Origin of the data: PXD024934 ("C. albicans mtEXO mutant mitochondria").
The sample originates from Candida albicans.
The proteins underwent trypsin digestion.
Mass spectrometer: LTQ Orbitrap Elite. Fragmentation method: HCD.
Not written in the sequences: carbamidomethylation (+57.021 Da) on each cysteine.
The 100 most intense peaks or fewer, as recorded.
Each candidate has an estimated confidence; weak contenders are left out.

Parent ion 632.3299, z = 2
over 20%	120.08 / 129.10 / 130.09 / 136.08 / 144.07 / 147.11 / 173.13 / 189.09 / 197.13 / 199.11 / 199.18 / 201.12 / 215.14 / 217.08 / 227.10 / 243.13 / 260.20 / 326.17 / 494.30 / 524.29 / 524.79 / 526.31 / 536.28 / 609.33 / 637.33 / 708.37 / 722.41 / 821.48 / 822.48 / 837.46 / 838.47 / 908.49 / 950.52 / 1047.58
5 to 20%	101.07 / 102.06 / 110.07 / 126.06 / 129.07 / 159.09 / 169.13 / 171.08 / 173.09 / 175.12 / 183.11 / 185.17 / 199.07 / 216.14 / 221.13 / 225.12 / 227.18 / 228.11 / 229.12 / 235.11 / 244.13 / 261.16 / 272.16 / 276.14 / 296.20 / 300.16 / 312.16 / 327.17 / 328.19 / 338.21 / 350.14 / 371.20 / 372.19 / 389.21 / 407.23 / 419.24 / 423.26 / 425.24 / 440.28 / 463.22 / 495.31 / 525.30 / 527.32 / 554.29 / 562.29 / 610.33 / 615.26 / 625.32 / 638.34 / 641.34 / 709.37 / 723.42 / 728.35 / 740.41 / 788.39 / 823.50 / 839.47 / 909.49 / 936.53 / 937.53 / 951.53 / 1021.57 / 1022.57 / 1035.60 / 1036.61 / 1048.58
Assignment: DTPEVLDAYLK
How sure: firm, 99%
Lower-ranked matches: -
Calculated monoisotopic mass: 1262.6394 Da
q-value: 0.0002
From protein: Cu-binding protein (SCO1, A0A1D8PTX2)
Position in protein: 192-202
Species: Candida albicans
Annotation: 821.48: y7, 189.09: a2, 136.08: Imm-Y, 524.29: y9²⁺, 129.10: y1-H2O, 147.11: y1, 722.41: y6, 326.17: PEV internal, 950.52: y8, 822.48: y7 13C, 260.20: y2, 524.79: y9²⁺ 13C, 217.08: b2, 1047.58: y9, 494.30: y4, 130.09: y1-NH3, 609.33: y5, 951.53: y8 13C, 723.42: y6 13C, 102.06: Imm-E, 423.26: y3, 625.32: PEVLDA internal, 300.16: LDA internal, 1048.58: y9 13C, 554.29: PEVLD internal, 525.30: y9²⁺ 13C2, 350.14: DAY internal, 463.22: LDAY internal, 328.19: VLD internal, 610.33: y5 13C, 199.07: b2-H2O, 495.31: y4 13C
Apparently also in the isolation window: LLDTDTSIVVPVDTHIR (3+), giving 175.12: y1, 227.18: b2, 526.31: y4, 641.34: y5, 740.41: y6, 837.46: y7, 936.53: y8, 1035.60: y9